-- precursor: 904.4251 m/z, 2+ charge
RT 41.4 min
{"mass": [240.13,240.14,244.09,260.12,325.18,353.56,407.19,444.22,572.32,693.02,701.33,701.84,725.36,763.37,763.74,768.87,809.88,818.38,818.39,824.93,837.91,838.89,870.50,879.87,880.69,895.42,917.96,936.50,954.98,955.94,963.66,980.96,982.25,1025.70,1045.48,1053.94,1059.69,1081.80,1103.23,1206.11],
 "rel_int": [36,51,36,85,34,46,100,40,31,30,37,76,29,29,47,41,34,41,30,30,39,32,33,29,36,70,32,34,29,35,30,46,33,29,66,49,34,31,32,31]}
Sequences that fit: {"EKWEETELDQLFSGP": "fairly high, 90%"}
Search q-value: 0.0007
Taxon: Mus musculus
Interpreted peaks: b2-H2O (240.13), y3 (260.12), y4 (407.19), b3 (444.22), b11^2 (701.33), b13-NH3^2 (809.88), b13^2 (818.38), parent-H2O^2 (895.42), b8 (1045.48)

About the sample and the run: This one is from Mus musculus. The sample: material: plasma; extract: endogenous peptide extract. These peptides were analyzed without prior protease digestion. Data acquired on timsTOF HT.